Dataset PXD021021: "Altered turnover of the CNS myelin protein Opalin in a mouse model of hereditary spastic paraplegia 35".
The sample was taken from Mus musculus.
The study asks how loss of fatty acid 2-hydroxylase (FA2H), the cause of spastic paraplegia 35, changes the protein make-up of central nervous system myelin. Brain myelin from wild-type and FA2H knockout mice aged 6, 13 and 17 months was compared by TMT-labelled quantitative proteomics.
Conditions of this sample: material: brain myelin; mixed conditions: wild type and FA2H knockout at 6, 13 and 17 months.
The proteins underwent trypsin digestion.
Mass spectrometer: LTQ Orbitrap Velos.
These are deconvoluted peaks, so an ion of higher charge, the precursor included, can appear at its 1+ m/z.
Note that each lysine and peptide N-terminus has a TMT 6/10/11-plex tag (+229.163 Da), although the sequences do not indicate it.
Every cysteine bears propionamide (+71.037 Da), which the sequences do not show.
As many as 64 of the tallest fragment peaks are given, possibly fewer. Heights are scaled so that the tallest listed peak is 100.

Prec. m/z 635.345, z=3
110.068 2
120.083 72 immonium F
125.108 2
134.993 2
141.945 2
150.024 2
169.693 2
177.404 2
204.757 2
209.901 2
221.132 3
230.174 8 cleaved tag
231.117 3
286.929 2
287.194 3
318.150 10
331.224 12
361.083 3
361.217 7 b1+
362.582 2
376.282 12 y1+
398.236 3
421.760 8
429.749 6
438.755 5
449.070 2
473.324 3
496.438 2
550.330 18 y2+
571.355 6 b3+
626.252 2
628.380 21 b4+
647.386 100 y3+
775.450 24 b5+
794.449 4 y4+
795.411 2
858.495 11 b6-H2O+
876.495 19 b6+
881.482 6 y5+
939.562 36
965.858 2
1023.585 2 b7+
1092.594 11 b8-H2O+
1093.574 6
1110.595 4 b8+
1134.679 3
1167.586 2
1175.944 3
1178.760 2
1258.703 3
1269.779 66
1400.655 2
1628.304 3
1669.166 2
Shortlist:
* MPLGFTFSFPCK [99%]
Molecular formula: C85[13C]8H140N16[15N]2O20S2 | Protein match: Hexokinase-1 (Hk1, P17710) | Position in protein: 652-663 | Protein's organism: Mus musculus | Neutral mass: 1903.013 Da | Order not fixed by the main ion series: P2-L3